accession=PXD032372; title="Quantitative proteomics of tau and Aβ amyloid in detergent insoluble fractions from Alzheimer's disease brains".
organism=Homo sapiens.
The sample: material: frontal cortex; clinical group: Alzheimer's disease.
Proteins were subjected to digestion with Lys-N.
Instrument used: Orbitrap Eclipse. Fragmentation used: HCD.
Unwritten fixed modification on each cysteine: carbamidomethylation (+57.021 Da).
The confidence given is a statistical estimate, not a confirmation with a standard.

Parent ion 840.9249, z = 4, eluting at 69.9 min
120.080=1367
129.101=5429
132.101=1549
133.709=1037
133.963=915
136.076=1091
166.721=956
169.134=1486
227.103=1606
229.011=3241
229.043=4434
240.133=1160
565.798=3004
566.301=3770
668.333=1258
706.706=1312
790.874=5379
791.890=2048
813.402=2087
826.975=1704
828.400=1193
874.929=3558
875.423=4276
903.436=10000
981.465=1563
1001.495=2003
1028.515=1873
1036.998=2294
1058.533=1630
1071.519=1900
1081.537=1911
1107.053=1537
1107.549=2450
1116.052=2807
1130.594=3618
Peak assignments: 132.101 is y1 +L, 1130.594 is y10, 565.798 is y10 2+, 1001.495 is b9, 790.874 is b14 2+, 874.929 is b16 2+ +PA, 903.436 is b17 2+ +G, 1036.998 is b20 2+ +PVA, 1116.052 is b22 2+ +SA, 1028.515 is b20-NH3 2+, 1071.519 is b21-H2O 2+, 1107.053 is b22-H2O 2+, 1107.549 is b22-NH3 2+, 227.103 is PE internal, 566.301 is y10 2+ M+1, 875.423 is b16 2+ M+1
Likeliest peptide: KSEEETSPLVTHQNPAGPVASAPELESKESVL
Estimated probability: 0.60
Not ruled out: something unlisted (0.40)